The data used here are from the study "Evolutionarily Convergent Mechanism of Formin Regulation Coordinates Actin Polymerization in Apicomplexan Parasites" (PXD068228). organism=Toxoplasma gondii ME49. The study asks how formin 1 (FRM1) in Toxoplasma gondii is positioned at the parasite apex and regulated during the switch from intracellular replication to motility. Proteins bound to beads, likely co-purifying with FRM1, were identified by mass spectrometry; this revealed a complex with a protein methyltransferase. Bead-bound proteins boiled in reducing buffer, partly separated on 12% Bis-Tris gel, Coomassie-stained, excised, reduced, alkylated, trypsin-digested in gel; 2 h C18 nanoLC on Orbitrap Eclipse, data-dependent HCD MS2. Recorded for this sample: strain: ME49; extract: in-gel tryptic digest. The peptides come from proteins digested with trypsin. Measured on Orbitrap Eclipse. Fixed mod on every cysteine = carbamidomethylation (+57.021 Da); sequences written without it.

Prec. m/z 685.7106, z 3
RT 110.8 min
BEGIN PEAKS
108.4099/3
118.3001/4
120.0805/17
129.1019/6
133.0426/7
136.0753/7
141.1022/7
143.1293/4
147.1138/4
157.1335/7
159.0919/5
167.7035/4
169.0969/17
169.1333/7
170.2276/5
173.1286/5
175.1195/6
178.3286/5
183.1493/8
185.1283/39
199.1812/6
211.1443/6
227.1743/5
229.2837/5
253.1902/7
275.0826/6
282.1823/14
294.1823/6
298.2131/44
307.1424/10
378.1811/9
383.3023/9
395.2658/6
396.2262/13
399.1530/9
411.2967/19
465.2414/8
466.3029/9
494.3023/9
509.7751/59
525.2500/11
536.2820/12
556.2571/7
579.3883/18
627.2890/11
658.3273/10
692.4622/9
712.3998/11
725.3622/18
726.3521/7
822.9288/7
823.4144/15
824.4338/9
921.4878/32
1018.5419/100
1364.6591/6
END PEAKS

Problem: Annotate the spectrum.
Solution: 1018.5419 [y9] | 509.7751 [y9++] | 298.2131 [b3] | 185.1283 [b2] | 921.4878 [y8] | 411.2967 [b4] | 725.3622 [y6] | 579.3883 [b6] | 120.0805 [Imm-F] | 169.0969 [internal PA] | 282.1823 [internal LPA] | 396.2262 [internal PAIN] | 536.2820 [y10-H2O++] | 627.2890 [internal PAINCA] | 525.2500 [y4] | 307.1424 [y2] | 383.3023 [a4] | 378.1811 [y3] | 824.4338 [y7] | 183.1493 [internal LP-CO] | 556.2571 [internal PAINC] | 133.0426 [Imm-C(cam)] | 157.1335 [a2] | 141.1022 [internal PA-CO] | 395.2658 [internal ALLP] | 129.1019 [y1-H2O] | 275.0826 [internal NC] | 211.1443 [internal LP] | 199.1812 [internal LL-CO] | 294.1823 [internal PPV] | 227.1743 [internal LL] | 147.1138 [y1]

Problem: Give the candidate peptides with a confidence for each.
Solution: IALLPAINCAPPVSIFACK [almost certain, 99%]